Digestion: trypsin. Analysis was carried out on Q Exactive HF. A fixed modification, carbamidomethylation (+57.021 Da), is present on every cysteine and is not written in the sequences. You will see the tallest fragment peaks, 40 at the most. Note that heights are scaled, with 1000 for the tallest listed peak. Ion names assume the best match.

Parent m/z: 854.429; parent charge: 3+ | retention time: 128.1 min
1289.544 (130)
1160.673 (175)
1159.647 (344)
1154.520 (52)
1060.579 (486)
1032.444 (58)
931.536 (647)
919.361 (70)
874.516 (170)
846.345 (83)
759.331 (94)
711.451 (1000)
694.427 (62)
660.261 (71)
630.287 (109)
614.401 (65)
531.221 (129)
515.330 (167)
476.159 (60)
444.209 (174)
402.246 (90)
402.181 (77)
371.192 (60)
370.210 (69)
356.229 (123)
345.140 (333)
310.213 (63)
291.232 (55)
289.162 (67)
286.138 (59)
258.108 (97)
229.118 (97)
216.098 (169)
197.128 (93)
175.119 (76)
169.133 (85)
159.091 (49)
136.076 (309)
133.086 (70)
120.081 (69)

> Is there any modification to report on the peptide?
No modification to report.

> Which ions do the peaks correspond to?
711.451 y6+
931.536 y8+
1060.579 y9+
1159.647 y10+
345.140 b3+
136.076 immonium Y
444.209 b4+
874.516 y7+
216.098 b2+
515.330 y4+
1289.544 b10+
531.221 ECLQ internal
356.229 y6++
630.287 b5+
229.118 EV internal
258.108 QE internal
759.331 b6+
197.128 PV internal
402.246 y3+
169.133 PV-CO internal
402.181 CLQ internal
175.119 y1+
919.361 b7+
289.162 y2+
614.401 y5+
310.213 PVL internal
694.427 y6-NH3+
371.192 LQE internal
476.159 WEC internal
286.138 VEG internal
1032.444 b8+
159.091 immonium W

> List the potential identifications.
TNEVWECLQEIVEGYPVLLNR
Confidence: very strong, 99%
Competing matches: none close

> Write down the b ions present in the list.
b2, b3, b4, b5, b6, b7, b8 and b10.

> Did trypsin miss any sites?
Missed sites: 0.

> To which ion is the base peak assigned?
m/z 711.451 is y6+: the last 6 residues (PVLLNR), charge 1+.